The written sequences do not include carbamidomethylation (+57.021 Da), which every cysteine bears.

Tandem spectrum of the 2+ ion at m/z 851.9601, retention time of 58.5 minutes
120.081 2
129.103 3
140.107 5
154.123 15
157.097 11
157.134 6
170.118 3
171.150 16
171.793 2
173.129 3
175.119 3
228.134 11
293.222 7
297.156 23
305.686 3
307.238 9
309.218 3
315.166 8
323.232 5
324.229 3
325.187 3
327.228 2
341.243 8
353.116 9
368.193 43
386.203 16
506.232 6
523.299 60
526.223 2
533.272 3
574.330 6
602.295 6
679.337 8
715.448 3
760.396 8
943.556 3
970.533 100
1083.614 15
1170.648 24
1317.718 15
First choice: [Carbamyl]-LASAFSLPIGESLAQR 90%
Molecular formula: C75H123N21O24 | Calculated monoisotopic mass: 1701.9050 Da | Error: +0.4 ppm | Explained intensity: 62% | Source protein: Small ribosomal subunit protein mS39 (Ptcd3, Q14C51) | Protein's organism: Mus musculus | Stretches of unproven order: P8-I9, G10-E11, S12-Q15
Peak identities: 120.081 [immonium F], 129.103 [a1], 157.097 [b1], 175.119 [y1], 228.134 [b2], 297.156 [b3-18], 315.166 [b3], 324.229 [int(LPI)], 368.193 [b4-18], 386.203 [b4], 533.272 [b5], 574.330 [y5], 602.295 [b6-18], 760.396 [y7], 970.533 [y9], 1083.614 [y10], 1170.648 [y11], 1317.718 [y12]

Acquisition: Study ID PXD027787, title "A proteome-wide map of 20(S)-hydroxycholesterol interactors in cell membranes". The sample is from Mus musculus. Experimental condition: strain: NIH3T3; material: cell lysate; extract: biotinylated 20(S)-hydroxycholesterol probe pulldown. Proteolysis: trypsin. Fragmentation type: HCD.